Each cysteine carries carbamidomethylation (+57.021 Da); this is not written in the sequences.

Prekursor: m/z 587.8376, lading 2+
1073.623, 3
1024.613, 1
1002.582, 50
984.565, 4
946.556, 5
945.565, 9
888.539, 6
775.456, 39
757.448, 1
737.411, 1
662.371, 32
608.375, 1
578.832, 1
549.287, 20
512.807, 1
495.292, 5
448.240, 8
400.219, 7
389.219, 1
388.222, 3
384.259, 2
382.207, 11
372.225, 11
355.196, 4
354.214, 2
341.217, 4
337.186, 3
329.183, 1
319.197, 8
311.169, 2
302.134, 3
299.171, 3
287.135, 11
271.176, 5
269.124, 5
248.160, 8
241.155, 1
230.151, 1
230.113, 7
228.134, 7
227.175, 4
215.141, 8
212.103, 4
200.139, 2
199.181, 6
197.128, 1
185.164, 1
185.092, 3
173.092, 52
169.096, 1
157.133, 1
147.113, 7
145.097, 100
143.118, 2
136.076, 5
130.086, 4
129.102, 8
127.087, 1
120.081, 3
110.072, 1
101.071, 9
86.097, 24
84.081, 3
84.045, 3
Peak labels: y1 +K (147.113), y2 +T (248.160), y3 +A (319.197), y4 +E (448.240), y5 +T (549.287), y6 +L (662.371), y7 +L (775.456), y8 +L (888.539), y9 +G (945.565), y10 +G (1002.582), y11 +A (1073.623), b2 +TA (173.092), b3 +G (230.113), b4 +G (287.135), b5 +L (400.219), y1-H2O (129.102), y1-NH3 (130.086), y2-H2O (230.151), y7-H2O (757.448), y10-H2O (984.565), b3-H2O (212.103), b4-H2O (269.124), b5-H2O (382.207), b6-H2O (495.292), b7-H2O (608.375), a2 (145.097), a5 (372.225), parent-H2O++ (578.832), internal-LL-CO (199.181), internal-LL (227.175), internal-GGL (228.134), internal-AGGL (299.171), internal-TEA (302.134), internal-GGLL (341.217), Imm-E-H2O (84.045), Imm-K-NH3 (84.081), Imm-L/I (86.097)
Proposed peptide: TAGGLLLTEATK
Certainty: very strong
Close rivals: none in contention
PTMs: none; Precursor error: +0.1 ppm; Backbone bonds with an ion: 11 of 11; Residues the ladder does not order: none

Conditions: Enzyme used for proteolysis: trypsin. The mass spectrometer was Q Exactive HF.